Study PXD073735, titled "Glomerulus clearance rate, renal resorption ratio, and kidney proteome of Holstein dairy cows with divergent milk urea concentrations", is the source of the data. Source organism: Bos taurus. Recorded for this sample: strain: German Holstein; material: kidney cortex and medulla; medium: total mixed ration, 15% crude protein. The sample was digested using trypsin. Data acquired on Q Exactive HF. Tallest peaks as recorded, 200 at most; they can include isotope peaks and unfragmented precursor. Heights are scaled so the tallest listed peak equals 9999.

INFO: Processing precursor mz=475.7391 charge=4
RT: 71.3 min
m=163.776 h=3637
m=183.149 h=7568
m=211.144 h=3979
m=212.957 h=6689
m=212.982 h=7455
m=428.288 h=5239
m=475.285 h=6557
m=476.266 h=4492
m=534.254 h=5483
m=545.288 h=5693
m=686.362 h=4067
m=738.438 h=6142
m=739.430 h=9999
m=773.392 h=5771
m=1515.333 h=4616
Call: KLSVEEFFM[+15.9949]DLHNFK (highly likely)
PTMs: oxidation on M9; Molecular formula: C88H130N20O25S; Precursor mass error: +1.9 ppm; Backbone bonds with an ion: 5 of 14; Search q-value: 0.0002; Source protein: DIAPH1 protein (A0ABI0P1R2); Location: 23-37; Observed mass: 1898.927 Da
Peak identities:
* 428.288 = b4
* 534.254 = y8²⁺
* 545.288 = y4
* 686.362 = b6
* 773.392 = y6